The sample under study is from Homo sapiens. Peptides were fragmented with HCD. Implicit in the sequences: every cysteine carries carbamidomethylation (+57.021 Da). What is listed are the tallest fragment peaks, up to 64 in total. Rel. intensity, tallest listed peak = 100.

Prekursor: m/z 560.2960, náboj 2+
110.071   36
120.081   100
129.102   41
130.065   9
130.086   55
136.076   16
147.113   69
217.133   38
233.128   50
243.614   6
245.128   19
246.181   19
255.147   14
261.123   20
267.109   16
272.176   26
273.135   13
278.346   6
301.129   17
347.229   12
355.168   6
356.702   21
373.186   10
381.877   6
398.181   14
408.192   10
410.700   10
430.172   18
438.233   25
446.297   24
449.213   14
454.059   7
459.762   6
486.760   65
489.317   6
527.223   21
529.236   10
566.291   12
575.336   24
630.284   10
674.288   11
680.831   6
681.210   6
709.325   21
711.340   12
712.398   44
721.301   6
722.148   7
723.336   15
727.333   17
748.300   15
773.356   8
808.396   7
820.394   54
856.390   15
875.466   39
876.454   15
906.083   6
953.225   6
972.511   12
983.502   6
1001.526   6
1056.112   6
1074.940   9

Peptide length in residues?
Its length is 9 residues.

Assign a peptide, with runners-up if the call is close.
FPYHEVTVK (confidence 99%)

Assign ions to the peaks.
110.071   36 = imm(H)
120.081   100 = imm(F)
129.102   41 = y1-H2O
130.065   9 = n/a
130.086   55 = y1-NH3
136.076   16 = imm(Y)
147.113   69 = y1
217.133   38 = a2
233.128   50 = int PY-CO
243.614   6 = n/a
245.128   19 = b2
246.181   19 = y2
255.147   14 = n/a
261.123   20 = int PY
267.109   16 = int HE
272.176   26 = n/a
273.135   13 = int YH-CO
278.346   6 = n/a
301.129   17 = int YH
347.229   12 = y3
355.168   6 = n/a
356.702   21 = y6++
373.186   10 = n/a
381.877   6 = n/a
398.181   14 = int PYH
408.192   10 = b3
410.700   10 = n/a
430.172   18 = int YHE
438.233   25 = y7++
446.297   24 = y4
449.213   14 = n/a
454.059   7 = n/a
459.762   6 = n/a
486.760   65 = y8++
489.317   6 = n/a
527.223   21 = int PYHE
529.236   10 = n/a
566.291   12 = n/a
575.336   24 = y5
630.284   10 = n/a
674.288   11 = b5
680.831   6 = n/a
681.210   6 = n/a
709.325   21 = n/a
711.340   12 = n/a
712.398   44 = y6
721.301   6 = n/a
722.148   7 = n/a
723.336   15 = n/a
727.333   17 = n/a
748.300   15 = n/a
773.356   8 = b6
808.396   7 = n/a
820.394   54 = n/a
856.390   15 = b7-H2O
875.466   39 = y7
876.454   15 = n/a
906.083   6 = n/a
953.225   6 = n/a
972.511   12 = y8
983.502   6 = n/a
1001.526   6 = n/a
1056.112   6 = n/a
1074.940   9 = n/a

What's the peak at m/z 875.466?
The peak at m/z 875.466 is y7: the last 7 residues (YHEVTVK), charge 1+.

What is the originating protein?
Glycogen debranching enzyme (AGL, P35573), residues 1306 to 1314.

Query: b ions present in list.
b2, b3, b5 and b6.